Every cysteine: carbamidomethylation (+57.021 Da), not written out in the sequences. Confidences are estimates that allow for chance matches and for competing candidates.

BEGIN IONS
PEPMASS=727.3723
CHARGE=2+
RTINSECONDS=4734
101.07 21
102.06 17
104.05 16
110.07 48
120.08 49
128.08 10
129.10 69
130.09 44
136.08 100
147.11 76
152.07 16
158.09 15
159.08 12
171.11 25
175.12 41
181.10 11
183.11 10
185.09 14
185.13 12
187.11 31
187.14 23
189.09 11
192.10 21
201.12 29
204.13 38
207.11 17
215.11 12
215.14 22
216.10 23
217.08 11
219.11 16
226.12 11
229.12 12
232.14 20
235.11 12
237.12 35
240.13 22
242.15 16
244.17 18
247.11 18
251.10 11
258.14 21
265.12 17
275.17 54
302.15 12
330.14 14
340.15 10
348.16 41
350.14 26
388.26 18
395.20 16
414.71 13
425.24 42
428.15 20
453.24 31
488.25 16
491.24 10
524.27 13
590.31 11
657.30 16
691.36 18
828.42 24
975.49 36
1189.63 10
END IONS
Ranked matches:
- YTTIFHTNLSEK, probability 99%
Chemical formula: C66H100N16O21; Monoisotopic mass: 1452.7249 Da; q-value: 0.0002; Protein match: Nuclear pore complex protein 5 (npp-5, Q19131); Position in protein: 32-43; Protein's organism: Caenorhabditis elegans; Measured neutral mass: 1452.730 Da
Annotated peaks: imm. Y at 136.08; y1 at 147.11; y1-H2O at 129.10; imm. F at 120.08; imm. H at 110.07; y1-NH3 at 130.09; b3-H2O at 348.16; y8 at 975.49; a2 at 237.12; y7 at 828.42; y2-H2O at 258.14; y6 at 691.36; b2-H2O at 247.11; b2 at 265.12; imm. E at 102.06; y8++ at 488.25; y7++ at 414.71; y5 at 590.31; y10 at 1189.63

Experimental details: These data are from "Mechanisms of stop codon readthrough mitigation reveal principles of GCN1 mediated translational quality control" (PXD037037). Species in the dataset: Caenorhabditis elegans and Homo sapiens. Proteolysis: trypsin. Acquired on Q Exactive HF with HCD.